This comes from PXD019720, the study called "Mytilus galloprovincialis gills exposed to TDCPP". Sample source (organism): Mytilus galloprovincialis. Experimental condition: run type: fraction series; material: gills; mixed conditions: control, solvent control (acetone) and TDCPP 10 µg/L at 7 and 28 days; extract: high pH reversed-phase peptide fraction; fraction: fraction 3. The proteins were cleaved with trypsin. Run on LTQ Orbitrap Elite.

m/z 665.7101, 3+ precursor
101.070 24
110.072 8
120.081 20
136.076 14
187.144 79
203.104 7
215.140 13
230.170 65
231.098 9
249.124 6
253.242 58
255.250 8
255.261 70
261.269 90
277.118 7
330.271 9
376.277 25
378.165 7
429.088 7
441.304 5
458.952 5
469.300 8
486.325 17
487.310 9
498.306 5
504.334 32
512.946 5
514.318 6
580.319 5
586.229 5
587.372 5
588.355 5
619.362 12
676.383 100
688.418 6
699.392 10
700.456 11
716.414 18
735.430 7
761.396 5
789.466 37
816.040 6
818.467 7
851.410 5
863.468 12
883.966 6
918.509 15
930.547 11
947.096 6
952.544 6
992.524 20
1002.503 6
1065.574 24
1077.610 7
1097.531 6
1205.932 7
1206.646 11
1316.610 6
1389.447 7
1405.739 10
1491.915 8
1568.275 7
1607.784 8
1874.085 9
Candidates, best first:
1. TIQK[TMT6plex]TEFEIGDQK[TMT6plex] - firm
Molecular formula: C83[13C]8H149N19[15N]2O28; Explained intensity: 52%; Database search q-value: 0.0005; Protein: CD80-like immunoglobulin C2-set domain-containing protein (MGAL_10B046992, A0A8B6GVE1); Protein's organism: Mytilus galloprovincialis; Order not fixed by the main ion series: T1-I2, Q3-K4, T5-E6
Annotated peaks: imm. Q 101.070, imm. F 120.081, a2 187.144, b2 215.140, cleaved tag 230.170, y1 376.277, int(TEF) 378.165, y2-18 486.325, y2-17 487.310, y2 504.334, int(QK[TMT6plex]T) 587.372, int(K[TMT6plex]TE) 588.355, y3 619.362, y4 676.383, b4 700.456, int(QK[TMT6plex]TE) 716.414, y5 789.466, y6 918.509, b6 930.547, y7 1065.574, b7 1077.610, b8 1206.646